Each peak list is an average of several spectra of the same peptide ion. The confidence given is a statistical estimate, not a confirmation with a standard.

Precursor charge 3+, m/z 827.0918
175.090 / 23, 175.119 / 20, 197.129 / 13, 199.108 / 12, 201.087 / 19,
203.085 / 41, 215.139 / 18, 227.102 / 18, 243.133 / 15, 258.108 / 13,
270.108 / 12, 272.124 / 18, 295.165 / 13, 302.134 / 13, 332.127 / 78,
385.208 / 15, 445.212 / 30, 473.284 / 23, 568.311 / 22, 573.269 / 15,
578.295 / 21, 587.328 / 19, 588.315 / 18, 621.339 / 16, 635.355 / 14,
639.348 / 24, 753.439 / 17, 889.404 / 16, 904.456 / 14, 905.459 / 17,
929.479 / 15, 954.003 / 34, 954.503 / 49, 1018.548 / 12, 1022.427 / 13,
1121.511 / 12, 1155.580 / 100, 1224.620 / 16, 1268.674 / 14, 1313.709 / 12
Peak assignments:
175.090 a2
175.119 y1
199.108 int. PE-CO
201.087 int. AE
203.085 b2
215.139 int. EL-CO
227.102 int. PE
243.133 int. EL
258.108 int. EGA
270.108 int. PGD
332.127 b3
445.212 b4
473.284 y4
568.311 int. PGDLGK
573.269 b5
578.295 y11²⁺
587.328 y5
929.479 y9
954.003 y19²⁺
954.503 y19²⁺ iso1
1155.580 y11
1268.674 y12
Proposed sequence: MAELQPGDLGKAIPEGAVDNGQLR (90%)
Chemical formula: C105H175N31O36S
Calculated mass: 2478.2537 Da
Share of listed intensity explained: 69%
Bond coverage: 10 of 23
Protein's organism: Escherichia coli
Residues the ladder does not order: M1-A2, P6-A12, P14-E15, G16-D19, G21-L23

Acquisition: The sample originates from Escherichia coli. Which fragmentation method? HCD.